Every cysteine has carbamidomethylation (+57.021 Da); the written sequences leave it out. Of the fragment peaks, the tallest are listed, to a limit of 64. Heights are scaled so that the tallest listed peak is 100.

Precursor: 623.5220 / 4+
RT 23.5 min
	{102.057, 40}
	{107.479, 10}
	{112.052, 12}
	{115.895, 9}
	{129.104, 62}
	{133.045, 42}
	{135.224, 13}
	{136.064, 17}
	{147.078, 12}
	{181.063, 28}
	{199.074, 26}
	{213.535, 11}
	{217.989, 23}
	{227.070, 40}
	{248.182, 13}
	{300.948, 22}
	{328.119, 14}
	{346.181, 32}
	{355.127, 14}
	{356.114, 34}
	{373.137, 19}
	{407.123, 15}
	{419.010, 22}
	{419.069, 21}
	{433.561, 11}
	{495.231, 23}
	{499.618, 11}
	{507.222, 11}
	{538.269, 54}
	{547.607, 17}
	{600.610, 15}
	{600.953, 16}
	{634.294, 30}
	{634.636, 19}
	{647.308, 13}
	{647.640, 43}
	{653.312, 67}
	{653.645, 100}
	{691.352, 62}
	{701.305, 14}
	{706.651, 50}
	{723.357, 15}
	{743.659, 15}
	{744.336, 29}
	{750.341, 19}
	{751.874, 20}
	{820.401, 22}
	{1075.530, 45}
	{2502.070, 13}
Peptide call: EDECGTCHGNGAKPGTEPVTCSK
Assignment confidence: 0.90
Modifications: only the fixed ones; Formula: C97H155N31O40S3; Calculated monoisotopic mass: 2490.0210 Da; Cleavages seen: 10 of 22; Source protein: Chaperone protein DnaJ (dnaJ, A0A2R7ZZS2); Position in protein: 152-174; Residues the ladder does not order: E1-E3, C7-H8, N10-K13, P14-T16, P18-V19, T20-K23
Identified fragments: y4 at 495.231; y6 at 691.352; y6 2+ at 346.181; y7 at 820.401; y10 at 1075.530; y10 2+ at 538.269; y14 2+ at 723.357; y15 2+ at 751.874; y17 3+ at 600.610; y18 3+ at 634.294; y19 3+ at 653.312; y20 3+ at 706.651; y1-H2O at 129.104; b2-H2O at 227.070; b3-H2O at 356.114; a1 at 102.057; Imm-C(cam) at 133.045; y19 3+ 13C at 653.645

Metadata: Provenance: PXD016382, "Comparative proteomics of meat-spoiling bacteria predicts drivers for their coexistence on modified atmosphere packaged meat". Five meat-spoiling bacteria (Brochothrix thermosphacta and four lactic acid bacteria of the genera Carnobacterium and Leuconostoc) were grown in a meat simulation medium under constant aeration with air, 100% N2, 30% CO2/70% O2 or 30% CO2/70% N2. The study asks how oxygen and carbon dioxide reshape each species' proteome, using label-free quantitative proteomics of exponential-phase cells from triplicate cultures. Sample conditions: material: bacterial cells; medium: meat simulation medium; time: exponential growth phase. enzyme=trypsin. MS2 spectra: HCD, acquired on Q Exactive HF-X.